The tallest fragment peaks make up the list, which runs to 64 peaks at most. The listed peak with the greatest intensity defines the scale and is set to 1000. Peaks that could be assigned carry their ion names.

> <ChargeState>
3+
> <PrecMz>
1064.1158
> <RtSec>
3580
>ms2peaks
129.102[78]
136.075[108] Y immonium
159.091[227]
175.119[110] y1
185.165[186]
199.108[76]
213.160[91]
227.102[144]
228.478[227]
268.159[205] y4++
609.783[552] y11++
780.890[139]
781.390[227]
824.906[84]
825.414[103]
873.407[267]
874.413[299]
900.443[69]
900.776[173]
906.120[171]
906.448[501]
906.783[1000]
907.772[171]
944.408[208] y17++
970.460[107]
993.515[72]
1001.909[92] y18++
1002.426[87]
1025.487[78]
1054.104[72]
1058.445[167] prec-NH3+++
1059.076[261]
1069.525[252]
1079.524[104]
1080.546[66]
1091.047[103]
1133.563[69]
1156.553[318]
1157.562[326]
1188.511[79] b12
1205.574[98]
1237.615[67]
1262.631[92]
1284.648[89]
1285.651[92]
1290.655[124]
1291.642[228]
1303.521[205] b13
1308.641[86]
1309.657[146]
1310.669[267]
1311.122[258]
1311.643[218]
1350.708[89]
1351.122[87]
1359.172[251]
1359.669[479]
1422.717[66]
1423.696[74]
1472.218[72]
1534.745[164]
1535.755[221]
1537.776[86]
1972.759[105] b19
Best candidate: R[+14.0157]GAYGGGYGGYDDYGGYNDGYGFGSDRFGR
Match confidence: long shot, 25%
Could also be: RGAYGGGYGGYD[+14.0157]DYGGYNDGYGFGSDRFGR (long shot, 5%); none of these (likely, 70%)
The doubt is over which residue is modified.
Precursor neutral mass: 3189.326 Da

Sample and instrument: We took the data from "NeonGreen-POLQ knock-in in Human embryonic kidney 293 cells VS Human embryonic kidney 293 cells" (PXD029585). Organism: Homo sapiens. Conditions of this sample: strain: HEK-293T; material: nuclear extract; extract: mNeonGreen-Trap immunoprecipitation. Digestion protease: trypsin. Spectra from Orbitrap Exploris 480, fragmentation method HCD.